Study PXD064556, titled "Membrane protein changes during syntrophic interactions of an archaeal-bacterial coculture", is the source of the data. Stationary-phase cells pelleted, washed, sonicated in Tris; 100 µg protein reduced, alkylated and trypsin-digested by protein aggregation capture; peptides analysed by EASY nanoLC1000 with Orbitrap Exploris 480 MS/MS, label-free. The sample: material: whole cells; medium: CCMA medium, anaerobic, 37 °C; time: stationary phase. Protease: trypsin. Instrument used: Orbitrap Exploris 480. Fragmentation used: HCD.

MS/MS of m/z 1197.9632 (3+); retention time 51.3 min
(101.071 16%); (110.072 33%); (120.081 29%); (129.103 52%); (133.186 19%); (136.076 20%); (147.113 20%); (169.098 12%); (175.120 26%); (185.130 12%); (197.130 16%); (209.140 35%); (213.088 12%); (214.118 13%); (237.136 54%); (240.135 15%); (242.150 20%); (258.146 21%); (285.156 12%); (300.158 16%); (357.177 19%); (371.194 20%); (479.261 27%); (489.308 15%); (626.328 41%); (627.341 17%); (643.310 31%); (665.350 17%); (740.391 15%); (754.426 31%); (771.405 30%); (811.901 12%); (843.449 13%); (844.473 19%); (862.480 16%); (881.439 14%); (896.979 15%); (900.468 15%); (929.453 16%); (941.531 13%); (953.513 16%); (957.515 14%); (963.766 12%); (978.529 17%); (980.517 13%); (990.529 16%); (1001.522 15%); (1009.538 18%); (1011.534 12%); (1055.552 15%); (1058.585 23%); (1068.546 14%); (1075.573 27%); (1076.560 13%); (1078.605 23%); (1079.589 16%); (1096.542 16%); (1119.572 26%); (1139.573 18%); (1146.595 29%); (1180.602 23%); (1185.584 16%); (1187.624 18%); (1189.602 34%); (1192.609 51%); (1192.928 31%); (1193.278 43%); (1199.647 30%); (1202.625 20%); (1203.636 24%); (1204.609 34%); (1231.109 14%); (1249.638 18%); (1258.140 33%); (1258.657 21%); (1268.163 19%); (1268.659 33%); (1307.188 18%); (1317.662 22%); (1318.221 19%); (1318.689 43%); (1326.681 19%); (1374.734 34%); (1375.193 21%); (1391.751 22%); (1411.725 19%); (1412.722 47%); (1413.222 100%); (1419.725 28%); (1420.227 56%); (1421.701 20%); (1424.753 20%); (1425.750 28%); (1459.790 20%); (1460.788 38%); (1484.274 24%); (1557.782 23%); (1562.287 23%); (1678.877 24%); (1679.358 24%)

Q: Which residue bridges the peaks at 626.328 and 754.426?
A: They sit 128.098 apart, and that matches lysine (K) (residue mass 128.095).

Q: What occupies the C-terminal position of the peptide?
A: Lysine, K.

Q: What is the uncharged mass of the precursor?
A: Neutral mass = 3 × (m/z − 1.00728) = 3590.868 Da.

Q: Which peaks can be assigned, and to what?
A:
- 147.113: y1+
- 643.310: y5+
- 771.405: y6+
- 1055.552: y9+
- 1202.625: y10+
- 900.468: y15++
- 1419.725: y25++
- 237.136: b2+
- 479.261: b4+
- 240.135: b4++
- 626.328: b5+
- 754.426: b6+
- 1078.605: b9+
- 1391.751: b12+
- 1678.877: b15+
- 896.979: b16++
- 953.513: b17++
- 129.103: y1-H2O+
- 258.146: y2-H2O+
- 1185.584: y10-NH3+
- 1425.750: y12-H2O+
- 1317.662: b23-NH3++
- 209.140: a2+
- 285.156: int NGL
- 357.177: int NLE
- 101.071: immonium Q
- 110.072: immonium H
- 120.081: immonium F
- 136.076: immonium Y
- 1203.636: y10+ 13C
- 1420.227: y25++ 13C

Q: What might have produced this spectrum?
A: HVIEFKPLNPSESISNLENQIFNGLKGFYEK
Probability: 99%